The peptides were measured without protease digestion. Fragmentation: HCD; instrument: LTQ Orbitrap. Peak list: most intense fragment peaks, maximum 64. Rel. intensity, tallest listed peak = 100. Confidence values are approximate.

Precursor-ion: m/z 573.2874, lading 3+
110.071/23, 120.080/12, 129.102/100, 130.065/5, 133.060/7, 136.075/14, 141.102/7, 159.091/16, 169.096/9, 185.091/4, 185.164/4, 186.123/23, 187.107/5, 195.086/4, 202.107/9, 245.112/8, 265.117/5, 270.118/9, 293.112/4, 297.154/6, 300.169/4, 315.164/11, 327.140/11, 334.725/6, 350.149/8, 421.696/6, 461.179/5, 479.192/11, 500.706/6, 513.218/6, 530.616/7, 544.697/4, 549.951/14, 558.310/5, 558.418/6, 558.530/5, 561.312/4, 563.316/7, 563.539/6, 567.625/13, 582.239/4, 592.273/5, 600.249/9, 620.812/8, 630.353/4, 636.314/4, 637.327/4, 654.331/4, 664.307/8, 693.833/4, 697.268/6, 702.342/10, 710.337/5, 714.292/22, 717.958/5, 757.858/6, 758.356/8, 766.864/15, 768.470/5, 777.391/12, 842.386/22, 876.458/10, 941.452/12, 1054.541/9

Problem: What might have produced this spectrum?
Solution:
- GKEYWLVKNSWGHN - secure, 99%

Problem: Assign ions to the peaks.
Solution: [(186.12, "b2"), (110.07, "imm H"), (714.29, "y6"), (842.39, "y7"), (159.09, "imm W"), (766.86, "y12 2+"), (136.08, "imm Y"), (777.39, "b6"), (941.45, "y8"), (327.14, "y3"), (479.19, "int EYW"), (315.16, "b3"), (702.34, "y11 2+"), (876.46, "b7"), (600.25, "y5"), (270.12, "y2"), (169.10, "b2-NH3"), (1054.54, "y9"), (620.81, "y10 2+"), (664.31, "b5"), (758.36, "y12-NH3 2+"), (350.15, "int YW"), (133.06, "y1"), (757.86, "y12-H2O 2+"), (513.22, "y4"), (421.70, "y7 2+"), (697.27, "y6-NH3"), (297.15, "b3-H2O"), (592.27, "int EYWL"), (265.12, "int EY-CO"), (461.18, "int EYW-H2O"), (195.09, "int GH"), (293.11, "int EY"), (582.24, "y5-H2O"), (693.83, "y11-NH3 2+"), (300.17, "int WL"), (636.31, "a5")]

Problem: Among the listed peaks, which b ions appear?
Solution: b2, b3, b5, b6 and b7.

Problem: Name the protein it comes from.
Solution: Cathepsin S (CTSS, P25774), residues 290 to 303.

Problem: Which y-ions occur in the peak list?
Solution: y1, y2, y3, y4, y5, y6, y7, y8, y9, y10, y11 and y12.

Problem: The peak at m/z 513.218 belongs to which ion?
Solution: The peak at m/z 513.218 comes from y4, that is, the last 4 residues (WGHN), charge 1+.